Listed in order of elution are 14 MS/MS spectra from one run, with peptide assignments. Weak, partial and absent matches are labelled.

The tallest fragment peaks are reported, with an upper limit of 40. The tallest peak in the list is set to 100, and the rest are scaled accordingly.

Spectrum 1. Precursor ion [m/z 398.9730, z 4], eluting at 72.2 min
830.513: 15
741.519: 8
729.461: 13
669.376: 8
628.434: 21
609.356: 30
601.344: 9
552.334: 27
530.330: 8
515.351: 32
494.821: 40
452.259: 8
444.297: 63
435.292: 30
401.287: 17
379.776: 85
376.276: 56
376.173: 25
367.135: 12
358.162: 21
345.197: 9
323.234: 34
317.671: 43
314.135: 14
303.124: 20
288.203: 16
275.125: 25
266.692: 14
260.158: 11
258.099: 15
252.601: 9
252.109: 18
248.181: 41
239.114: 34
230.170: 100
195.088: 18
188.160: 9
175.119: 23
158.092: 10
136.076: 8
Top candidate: THHNDTELIRK(+229.16)
Conf.: 99%
Matched intensity: 71%; From protein: GMP synthase [glutamine-hydrolyzing] (GMPS, P49915)
Interpreted peaks: tag ion 230.170 | y4++ 379.776 | y5++ 444.297 | y1 376.276 | y6++ 494.821 | b2 239.114 | y3++ 323.234 | y2-NH3 515.351 | y8++ 609.356 | y5-H2O++ 435.292 | y7++ 552.334 | internal HH 275.125 | b3 376.173 | b3-H2O 358.162 | y3-NH3 628.434 | b5++ 303.124 | internal HN 252.109 | y2++ 266.692 | internal HND 367.135 | y4-NH3 741.519 | y9+++ 452.259 | y9-NH3++ 669.376

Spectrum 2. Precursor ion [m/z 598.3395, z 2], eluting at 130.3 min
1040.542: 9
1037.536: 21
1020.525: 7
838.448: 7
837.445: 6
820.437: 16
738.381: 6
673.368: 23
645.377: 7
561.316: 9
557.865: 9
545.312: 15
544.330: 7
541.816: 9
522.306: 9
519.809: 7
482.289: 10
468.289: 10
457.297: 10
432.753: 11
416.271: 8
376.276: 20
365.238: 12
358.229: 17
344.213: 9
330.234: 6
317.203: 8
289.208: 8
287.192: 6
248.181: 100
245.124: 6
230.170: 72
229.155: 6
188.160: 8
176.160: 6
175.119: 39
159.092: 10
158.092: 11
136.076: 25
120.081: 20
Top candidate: (+229.16)-QVSEFLSR selected as M+1
Conf.: 99%
Matched intensity: 43%; From protein: Inositol hexakisphosphate and diphosphoinositol-pentakisphosphate kinase 1 (PPIP5K1, Q6PFW1)
Interpreted peaks: tag ion 230.170 | y1 175.119 | b4 673.368 | F immonium 120.081 | b1 358.229 | b5 820.437 | y1-NH3 158.092 | b2 457.297 | y4 522.306 | b3 544.330 | y7 13C 838.448 | a4 645.377 | y6 738.381 | y7 837.445 | a1 330.234 | y2-NH3 245.124

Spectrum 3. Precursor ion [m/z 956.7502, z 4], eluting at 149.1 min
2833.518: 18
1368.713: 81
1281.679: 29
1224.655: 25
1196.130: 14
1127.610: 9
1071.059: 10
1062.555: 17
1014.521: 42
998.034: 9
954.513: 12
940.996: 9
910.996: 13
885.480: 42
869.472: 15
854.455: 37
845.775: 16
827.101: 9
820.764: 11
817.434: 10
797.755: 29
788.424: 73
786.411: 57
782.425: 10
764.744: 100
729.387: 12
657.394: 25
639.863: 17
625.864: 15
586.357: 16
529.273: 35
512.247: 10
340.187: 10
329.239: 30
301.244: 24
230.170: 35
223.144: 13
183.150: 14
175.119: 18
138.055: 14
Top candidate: (+229.16)-VWAAPDRGPVPSTSGISSEM(+15.99)LASGPIEVGSLPAGER selected as M+1
Conf.: 90%
Matched intensity: 65%; From protein: Ubiquitin carboxyl-terminal hydrolase 19 (USP19, O94966)
Interpreted peaks: y14 1368.713 | y8 786.411 | y9 885.480 | y10 1014.521 | b15++ 854.455 | y5 529.273 | tag ion 230.170 | b1 329.239 | y13 1281.679 | b4 657.394 | y12 1224.655 | a1 301.244 | y1 175.119 | b19++ 1062.555 | b10++ 639.863 | b3 586.357 | b6 869.472 | b16++ 910.996 | b17++ 954.513 | y7 729.387 | y5-NH3 512.247 | b14-NH3++ 817.434 | b13++ 782.425 | internal PIE 340.187 | b18++ 998.034 | y11 1127.610

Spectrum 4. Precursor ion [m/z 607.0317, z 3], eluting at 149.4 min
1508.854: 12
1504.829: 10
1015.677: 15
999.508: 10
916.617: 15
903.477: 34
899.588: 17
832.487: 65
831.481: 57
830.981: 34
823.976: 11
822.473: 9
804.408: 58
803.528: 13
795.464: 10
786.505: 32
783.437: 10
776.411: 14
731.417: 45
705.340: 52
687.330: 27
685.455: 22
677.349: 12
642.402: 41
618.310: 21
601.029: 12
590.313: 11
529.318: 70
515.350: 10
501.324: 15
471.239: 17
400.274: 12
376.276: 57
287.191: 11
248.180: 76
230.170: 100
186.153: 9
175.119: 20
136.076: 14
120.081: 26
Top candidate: (+229.16)-D(-18.01)GSFSVVITGLRK(+229.16)
Conf.: 50%
Competing matches: (+229.16)-DGS(-18.01)FSVVITGLRK(+229.16) 40%; other 10%
The peaks do not settle the modification site.
From protein: Polymeric immunoglobulin receptor (PIGR, P01833)
Interpreted peaks under the best match: tag ion 230.170 | b6 804.408 | y1 376.276 | b5 705.340 | b7 903.477 | y5-NH3 786.505 | b5-H2O 687.330 | F immonium 120.081 | y4-NH3 685.455 | b4 618.310 | b3 471.239 | y6-NH3 899.588 | y7 1015.677 | y6 916.617 | a6 776.411 | y5 803.528 | a5 677.349 | precursor-H2O+++ 601.029 | a4 590.313 | y2-NH3 515.350

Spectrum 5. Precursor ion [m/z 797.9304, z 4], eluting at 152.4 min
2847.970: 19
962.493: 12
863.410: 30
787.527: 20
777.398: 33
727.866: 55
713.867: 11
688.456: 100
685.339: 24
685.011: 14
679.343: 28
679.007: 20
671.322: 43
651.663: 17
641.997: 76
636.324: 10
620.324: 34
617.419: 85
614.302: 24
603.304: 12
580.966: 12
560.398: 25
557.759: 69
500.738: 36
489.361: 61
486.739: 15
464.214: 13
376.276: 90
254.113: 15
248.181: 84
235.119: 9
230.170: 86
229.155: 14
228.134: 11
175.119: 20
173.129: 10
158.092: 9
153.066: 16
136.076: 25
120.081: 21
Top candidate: (+229.16)-QFDQDHNINLVSM(+15.99)EVTVNAVAGALK(+229.16) selected as M+1
Conf.: 95%
Matched intensity: 64%; From protein: Rho GTPase-activating protein 5 (ARHGAP5, Q13017)
Interpreted peaks: y5 688.456 | y1 376.276 | tag ion 230.170 | y4 617.419 | b7++ 557.759 | y2 489.361 | b10++ 727.866 | b9++ 671.322 | b6++ 500.738 | b3 620.324 | b11++ 777.398 | b5 863.410 | y3 560.398 | b8++ 614.302 | F immonium 120.081 | y6 787.527 | b3-NH3 603.304 | internal NI 228.134

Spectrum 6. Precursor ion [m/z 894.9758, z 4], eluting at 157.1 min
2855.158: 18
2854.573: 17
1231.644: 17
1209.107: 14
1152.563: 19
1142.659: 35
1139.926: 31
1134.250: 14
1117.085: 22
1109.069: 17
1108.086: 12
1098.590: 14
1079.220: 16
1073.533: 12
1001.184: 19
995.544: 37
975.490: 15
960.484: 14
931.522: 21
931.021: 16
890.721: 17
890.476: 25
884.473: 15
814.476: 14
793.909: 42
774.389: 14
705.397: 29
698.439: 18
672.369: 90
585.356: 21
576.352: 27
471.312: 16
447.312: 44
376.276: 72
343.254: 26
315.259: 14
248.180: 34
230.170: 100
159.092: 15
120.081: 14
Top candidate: (+229.16)-LQNLC(+57.02)TRLDQDESFSQRLPLNIEEAK(+229.16) selected as M+1
Conf.: 98%
Matched intensity: 75%; From protein: Apoptotic protease-activating factor 1 (APAF1, O14727)
Interpreted peaks: tag ion 230.170 | b9++ 672.369 | y1 376.276 | y2 447.312 | b11++ 793.909 | y15++ 995.544 | y8 1142.659 | y4 705.397 | y3 576.352 | b1 343.254 | precursor-NH3++++ 890.476 | y17++ 1117.085 | y14++ 13C 931.522 | b3 585.356 | b17-NH3++ 1152.563 | b4 698.439 | precursor-NH3++++ 13C 890.721 | y14++ 931.021 | b2 471.312 | b14++ 975.490 | b7-NH3 1098.590 | a1 315.259 | b18-NH3++ 1209.107 | b17+++ 774.389 | F immonium 120.081 | y17-H2O++ 1108.086

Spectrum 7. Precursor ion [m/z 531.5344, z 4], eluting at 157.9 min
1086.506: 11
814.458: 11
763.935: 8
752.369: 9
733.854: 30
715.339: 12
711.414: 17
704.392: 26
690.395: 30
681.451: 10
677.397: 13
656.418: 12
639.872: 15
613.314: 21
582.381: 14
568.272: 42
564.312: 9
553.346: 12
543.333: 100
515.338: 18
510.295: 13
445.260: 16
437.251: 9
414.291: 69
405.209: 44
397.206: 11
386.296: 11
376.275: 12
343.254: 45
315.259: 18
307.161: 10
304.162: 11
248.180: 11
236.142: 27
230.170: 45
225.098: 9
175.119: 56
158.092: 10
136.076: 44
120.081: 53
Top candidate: (+229.16)-LAEISHRLEEFYTER selected as M+1
Conf.: 99%
Matched intensity: 74%; From protein: Dedicator of cytokinesis protein 6 (DOCK6, Q96HP0)
Interpreted peaks: b3 543.333 | b2 414.291 | y1 175.119 | F immonium 120.081 | b1 343.254 | tag ion 230.170 | Y immonium 136.076 | y3 405.209 | y4 568.272 | y11++ 733.854 | b10++ 704.392 | a3 515.338 | a1 315.259 | b9++ 639.872 | b7-NH3++ 510.295 | b4 656.418 | y5 715.339 | y8 1086.506 | a2 386.296 | y2 304.162 | y1-NH3 158.092 | internal SH 225.098

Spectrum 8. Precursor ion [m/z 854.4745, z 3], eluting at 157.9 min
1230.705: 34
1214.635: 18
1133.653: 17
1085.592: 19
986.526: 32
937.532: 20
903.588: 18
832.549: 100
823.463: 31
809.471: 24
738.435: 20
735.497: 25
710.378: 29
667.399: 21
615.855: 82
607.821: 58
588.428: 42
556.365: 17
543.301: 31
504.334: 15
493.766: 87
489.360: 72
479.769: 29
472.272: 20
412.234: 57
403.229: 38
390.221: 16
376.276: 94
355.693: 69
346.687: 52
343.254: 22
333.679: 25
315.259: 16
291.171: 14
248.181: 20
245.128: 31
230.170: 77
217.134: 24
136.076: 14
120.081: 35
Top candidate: (+229.16)-NQHTLYVEVTNEAPFVLK(+229.16) selected as M+1
Conf.: 70%
Competing matches: (+229.16)-NQHTLYVEVTN(+0.98)EAPFVLK(+229.16) 30%
The 1 Da shift has two readings: isotope or deamidation.
From protein: Cadherin-3 (CDH3, P22223)
Interpreted peaks under the best match: y5 832.549 | y1 376.276 | b6++ 493.766 | y9-NH3++ 615.855 | tag ion 230.170 | y2 489.360 | b4++ 355.693 | b8++ 607.821 | b5++ 412.234 | b4-H2O++ 346.687 | y3 588.428 | b5-H2O++ 403.229 | F immonium 120.081 | b6 986.526 | b5 823.463 | b7++ 543.301 | internal PF 245.128 | b4 710.378 | y4 735.497 | internal PF-CO 217.134 | b2 472.272 | b7 1085.592 | y6 903.588 | b8 1214.635 | Y immonium 136.076

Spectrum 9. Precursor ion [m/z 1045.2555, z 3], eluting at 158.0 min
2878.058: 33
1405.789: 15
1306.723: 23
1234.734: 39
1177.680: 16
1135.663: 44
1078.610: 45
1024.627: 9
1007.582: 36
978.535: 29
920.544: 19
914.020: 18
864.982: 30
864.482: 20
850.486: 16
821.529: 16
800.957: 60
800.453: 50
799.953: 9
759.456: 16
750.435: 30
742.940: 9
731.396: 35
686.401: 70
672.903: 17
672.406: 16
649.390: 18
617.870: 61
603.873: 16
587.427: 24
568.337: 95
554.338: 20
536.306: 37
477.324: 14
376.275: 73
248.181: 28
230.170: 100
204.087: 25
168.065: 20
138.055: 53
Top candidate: (+229.16)-K(+229.16)AYWQVHLDQVEVASGLTLC(+57.02)K(+229.16) selected as M+1
Conf.: 99%
Matched intensity: 75%; From protein: Cathepsin D (CTSD, P07339)
Interpreted peaks: tag ion 230.170 | b5++ 568.337 | y1 376.275 | b7++ 686.401 | b6++ 617.870 | b9++ 13C 800.957 | b9++ 800.453 | y8 1078.610 | b5 1135.663 | b6 1234.734 | y2 536.306 | y7 1007.582 | b10++ 13C 864.982 | y4 750.435 | b12++ 978.535 | b1 587.427 | y10 1306.723 | b10++ 864.482 | y6 920.544 | y3 649.390 | b11++ 914.020 | b3 821.529 | y9 1177.680 | y11 1405.789 | b8++ 742.940

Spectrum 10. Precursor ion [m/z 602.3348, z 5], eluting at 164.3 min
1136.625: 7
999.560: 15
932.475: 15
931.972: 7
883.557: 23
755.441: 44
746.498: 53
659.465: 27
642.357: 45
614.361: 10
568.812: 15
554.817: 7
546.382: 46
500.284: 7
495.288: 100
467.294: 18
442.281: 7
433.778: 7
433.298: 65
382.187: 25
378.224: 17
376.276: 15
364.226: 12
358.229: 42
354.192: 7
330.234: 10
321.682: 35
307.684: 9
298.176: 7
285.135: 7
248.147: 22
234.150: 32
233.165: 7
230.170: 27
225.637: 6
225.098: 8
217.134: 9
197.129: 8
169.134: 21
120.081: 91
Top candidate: (+229.16)-QHFIPFHPVTAENDFLHSLLGK(+229.16) selected as M+2
Conf.: 98%
Matched intensity: 90%; From protein: Dedicator of cytokinesis protein 2 (DOCK2, Q92608)
Interpreted peaks: b2 495.288 | F immonium 120.081 | y2 433.298 | y5 746.498 | y3 546.382 | b3 642.357 | b4 755.441 | b1 358.229 | b3++ 321.682 | y4 659.465 | tag ion 230.170 | internal PFH 382.187 | y6 883.557 | b2++ 248.147 | internal PV-CO 169.134 | a2 467.294 | b4++ 378.224 | y1 376.276 | b7++ 568.812 | b14++ 13C 932.475 | b6 999.560 | a3 614.361 | y4++ 330.234 | internal HS 225.098 | internal PV 197.129 | b6++ 500.284 | b7 1136.625 | internal PVT 298.176 | y6++ 442.281 | b14++ 931.972 | internal HF 285.135

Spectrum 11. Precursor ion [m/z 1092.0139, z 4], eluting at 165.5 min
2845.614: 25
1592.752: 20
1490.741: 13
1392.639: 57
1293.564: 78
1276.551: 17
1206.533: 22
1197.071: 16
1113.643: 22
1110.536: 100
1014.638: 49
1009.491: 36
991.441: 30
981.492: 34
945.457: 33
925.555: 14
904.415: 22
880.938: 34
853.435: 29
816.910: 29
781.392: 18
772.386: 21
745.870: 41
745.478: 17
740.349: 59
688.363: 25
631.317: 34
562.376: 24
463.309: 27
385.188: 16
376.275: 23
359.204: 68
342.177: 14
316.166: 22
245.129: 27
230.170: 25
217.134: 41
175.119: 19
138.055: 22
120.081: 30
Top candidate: (+229.16)-MYTDIQEPM(+15.99)LSAAQEQFGGNPFASLVSNTSSGEGSQPSR selected as M+1
Conf.: 65%
Competing matches: (+229.16)-MYTDIQEP(+15.99)MLSAAQEQFGGNPFASLVSNTSSGEGSQPSR selected as M+1 10%; (+229.16)-MYTDIQEPMLSAAQEQFGGNP(+15.99)FASLVSNTSSGEGSQPSR selected as M+1 10%; other 15%
The peaks do not settle the modification site.
From protein: Ubiquilin-1 (UBQLN1, Q9UMX0)
Interpreted peaks under the best match: b7 1110.536 | y13 1293.564 | y3 359.204 | b4 740.349 | y14 1392.639 | internal PF-CO 217.134 | b6 981.492 | y6 631.317 | y19-H2O++ 945.457 | F immonium 120.081 | y10 991.441 | b5 853.435 | internal PF 245.129 | tag ion 230.170 | y9 904.415 | y12 1206.533 | internal PFA 316.166 | y16 1592.752 | y1 175.119 | y13-NH3 1276.551 | y24-H2O++ 1197.071 | y3-NH3 342.177 | b11-CH4SO 1490.741

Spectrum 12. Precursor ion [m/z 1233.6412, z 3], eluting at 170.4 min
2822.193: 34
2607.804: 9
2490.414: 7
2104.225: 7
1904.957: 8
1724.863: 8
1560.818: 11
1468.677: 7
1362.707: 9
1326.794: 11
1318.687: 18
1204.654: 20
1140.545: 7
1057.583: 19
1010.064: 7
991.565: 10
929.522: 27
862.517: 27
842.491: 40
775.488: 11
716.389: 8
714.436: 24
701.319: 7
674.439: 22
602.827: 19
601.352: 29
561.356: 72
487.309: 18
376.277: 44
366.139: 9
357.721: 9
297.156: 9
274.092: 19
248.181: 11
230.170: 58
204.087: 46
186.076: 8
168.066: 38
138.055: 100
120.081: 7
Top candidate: (+229.16)-SGLNLQSQFNLENVTVFNTNEQESTLGQK(+229.16) selected as M+1
Conf.: 95%
Matched intensity: 55%; From protein: THO complex subunit 1 (THOC1, Q96FV9)
Interpreted peaks: y3 561.356 | tag ion 230.170 | y1 376.277 | b6 842.491 | b4 601.352 | y6 862.517 | b7 929.522 | b5 714.436 | y4 674.439 | b9 1204.654 | b8 1057.583 | b10 1318.687 | b3 487.309 | b12 1560.818 | y5 775.488 | y7 991.565 | y10 1362.707 | y13 1724.863 | F immonium 120.081

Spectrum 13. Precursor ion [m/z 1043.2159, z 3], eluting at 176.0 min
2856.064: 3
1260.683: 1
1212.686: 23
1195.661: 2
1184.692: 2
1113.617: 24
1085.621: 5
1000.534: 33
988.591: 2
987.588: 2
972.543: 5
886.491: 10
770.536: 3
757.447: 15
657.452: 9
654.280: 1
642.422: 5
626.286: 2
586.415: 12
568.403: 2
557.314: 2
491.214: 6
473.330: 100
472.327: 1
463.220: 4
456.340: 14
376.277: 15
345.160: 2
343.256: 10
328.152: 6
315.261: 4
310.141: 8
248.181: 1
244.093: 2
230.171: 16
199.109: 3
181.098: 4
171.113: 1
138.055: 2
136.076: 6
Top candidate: (+229.16)-IIWDENIVPTEYYSGEGC(+57.02)LALPK(+229.16) selected as M+2
Conf.: 99%
Matched intensity: 96%; From protein: RNA helicase aquarius (AQR, O60306)
Interpreted peaks: y2 473.330 | b6 1000.534 | b7 1113.617 | b8 1212.686 | tag ion 230.171 | y1 376.277 | b4 757.447 | b2 456.340 | y3 586.415 | b1 343.256 | b5 886.491 | y4 657.452 | internal PTE-H2O 310.141 | internal PTE 328.152 | internal PTEY 491.214 | Y immonium 136.076 | a7 1085.621 | a6 972.543 | b3 642.422 | internal PT-H2O 181.098 | a1 315.261 | internal PT 199.109 | y5 770.536 | y7 13C 988.591 | y7 987.588 | b8-NH3 1195.661 | internal EN 244.093 | internal C(+57.02)LA 345.160 | a8 1184.692 | y3-H2O 568.403 | internal PT-CO 171.113 | internal PTEYY 654.280 | y10 1260.683

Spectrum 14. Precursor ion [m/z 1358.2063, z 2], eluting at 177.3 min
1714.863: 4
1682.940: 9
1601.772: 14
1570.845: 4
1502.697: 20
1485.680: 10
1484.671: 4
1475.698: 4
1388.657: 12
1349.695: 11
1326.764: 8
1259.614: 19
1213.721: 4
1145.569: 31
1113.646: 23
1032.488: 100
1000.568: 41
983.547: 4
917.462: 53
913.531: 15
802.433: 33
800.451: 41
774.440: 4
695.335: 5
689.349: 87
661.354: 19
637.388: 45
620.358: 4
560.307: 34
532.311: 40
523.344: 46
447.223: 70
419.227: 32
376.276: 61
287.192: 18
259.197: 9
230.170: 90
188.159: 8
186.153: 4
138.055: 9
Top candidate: (+229.16)-GC(+57.02)IELDDLNENVLSLYNFK(+229.16) selected as M+1
Conf.: 99%
Matched intensity: 95%; From protein: Laminin subunit alpha-3 (LAMA3, Q16787)
Interpreted peaks: b7 1032.488 | tag ion 230.170 | b4 689.349 | b2 447.223 | y1 376.276 | b6 917.462 | y2 523.344 | y3 637.388 | y4 800.451 | y6 1000.568 | a3 532.311 | b3 560.307 | b5 802.433 | a2 419.227 | b8 1145.569 | y7 1113.646 | b11 1502.697 | b9 1259.614 | a4 661.354 | b1 287.192 | y5 913.531 | b12 1601.772 | b10 1388.657 | b11-NH3 1485.680 | a1 259.197 | y12 1682.940 | y9 1326.764 | a5 774.440 | b13 1714.863 | y3-NH3 620.358 | y6-NH3 983.547

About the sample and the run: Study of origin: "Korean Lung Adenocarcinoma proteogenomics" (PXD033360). The sample comes from Homo sapiens. Experimental condition: material: lung tissue; clinical group: never-smoker lung adenocarcinoma without EGFR or ALK alteration; extract: tryptic peptides, high-pH reversed-phase fraction, global proteome; fraction: 21. Proteolytic enzyme: trypsin. MS2 spectra: HCD, acquired on Q Exactive.